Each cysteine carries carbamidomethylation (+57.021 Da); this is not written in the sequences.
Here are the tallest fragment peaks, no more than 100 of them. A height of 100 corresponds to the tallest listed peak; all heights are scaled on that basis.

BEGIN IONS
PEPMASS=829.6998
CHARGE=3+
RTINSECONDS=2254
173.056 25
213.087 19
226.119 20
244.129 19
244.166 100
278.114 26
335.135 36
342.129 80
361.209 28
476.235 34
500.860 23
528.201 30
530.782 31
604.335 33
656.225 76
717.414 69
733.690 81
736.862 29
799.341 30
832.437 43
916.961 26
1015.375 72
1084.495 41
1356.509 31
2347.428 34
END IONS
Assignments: int PED = 342.129, b7+ = 656.225, b10+ = 1015.375, y6+ = 717.414, y7+ = 832.437, y4+ = 476.235, y5+ = 604.335, y9++ = 530.782, b13+ = 1356.509, y13++ = 736.862, y3+ = 361.209, b2+ = 173.056, int PD = 213.087, y2-H2O+ = 244.129
Peptide matches:
  DGSGDSHPDFPEDADIDLKDVDK 0.90
Elemental formula: C104H155N27O44
Calculated monoisotopic mass: 2486.0721 Da
Mass error: +2.2 ppm
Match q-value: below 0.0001
Protein match: Peptidyl-prolyl cis-trans isomerase D (Ppid, Q9CR16)
Species: Mus musculus
Order taken from the database: D1-G2, S3-H7, P8-F10, P11-D13, D15-I16, V21-K23

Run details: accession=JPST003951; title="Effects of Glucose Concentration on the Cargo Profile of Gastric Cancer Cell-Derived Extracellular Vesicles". The sample is from Mus musculus. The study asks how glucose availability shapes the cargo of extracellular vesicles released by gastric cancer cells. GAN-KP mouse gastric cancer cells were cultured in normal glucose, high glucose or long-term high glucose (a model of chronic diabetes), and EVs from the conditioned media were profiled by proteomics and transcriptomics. The sample was digested using trypsin. What were the spectra measured on? Q Exactive.